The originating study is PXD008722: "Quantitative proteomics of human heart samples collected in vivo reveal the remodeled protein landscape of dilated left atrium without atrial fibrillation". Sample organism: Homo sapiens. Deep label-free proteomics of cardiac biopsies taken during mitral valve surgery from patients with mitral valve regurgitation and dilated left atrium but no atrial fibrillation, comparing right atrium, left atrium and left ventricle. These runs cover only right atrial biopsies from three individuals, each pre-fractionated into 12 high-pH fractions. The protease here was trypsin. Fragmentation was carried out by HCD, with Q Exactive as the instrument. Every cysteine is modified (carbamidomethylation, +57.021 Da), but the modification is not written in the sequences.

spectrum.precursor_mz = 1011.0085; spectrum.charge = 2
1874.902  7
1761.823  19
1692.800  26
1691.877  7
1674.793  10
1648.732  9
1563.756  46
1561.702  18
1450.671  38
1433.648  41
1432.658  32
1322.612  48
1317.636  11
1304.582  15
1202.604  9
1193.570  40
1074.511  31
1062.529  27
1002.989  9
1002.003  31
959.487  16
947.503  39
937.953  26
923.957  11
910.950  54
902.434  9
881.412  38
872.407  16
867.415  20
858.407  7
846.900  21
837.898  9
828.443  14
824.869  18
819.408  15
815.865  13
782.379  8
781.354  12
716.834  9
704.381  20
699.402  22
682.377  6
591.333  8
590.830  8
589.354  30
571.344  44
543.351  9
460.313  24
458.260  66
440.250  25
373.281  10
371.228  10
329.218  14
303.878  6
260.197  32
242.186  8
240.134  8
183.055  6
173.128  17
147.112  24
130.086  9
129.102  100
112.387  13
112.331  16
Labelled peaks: 129.102 [y1-H2O], 130.086 [y1-NH3], 147.112 [y1], 173.128 [a2], 242.186 [y2-H2O], 260.197 [y2], 329.218 [b3], 371.228 [LKE internal], 373.281 [y3], 440.250 [b4-H2O], 458.260 [b4], 460.313 [y4], 543.351 [a5], 571.344 [b5], 589.354 [y5], 682.377 [b6-NH3], 699.402 [b6], 704.381 [y6], 716.834 [b12(2+)], 781.354 [b13(2+)], 782.379 [y13(2+)], 815.865 [b14-H2O(2+)], 819.408 [y7], 824.869 [b14(2+)], 828.443 [b7], 837.898 [y14-H2O(2+)], 846.900 [y14(2+)], 872.407 [b15-H2O(2+)], 881.412 [b15(2+)], 902.434 [y15-NH3(2+)], 910.950 [y15(2+)], 937.953 [b16(2+)], 947.503 [y8], 959.487 [b8], 1002.003 [parent-H2O(2+)], 1062.529 [y9], 1074.511 [b9], 1193.570 [y10], 1202.604 [b10], 1317.636 [b11], 1322.612 [y11], 1432.658 [b12], 1433.648 [y12-NH3], 1450.671 [y12], 1561.702 [b13], 1563.756 [y13], 1648.732 [b14], 1674.793 [y14-H2O], 1692.800 [y14], 1761.823 [b15], 1874.902 [b16]
Candidate: SLKELQEMDKDDESLIK (almost certain)
Mass error: -0.5 ppm | Cleavages seen: 15 of 16 | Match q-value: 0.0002 | Stretches of unproven order: S1-L2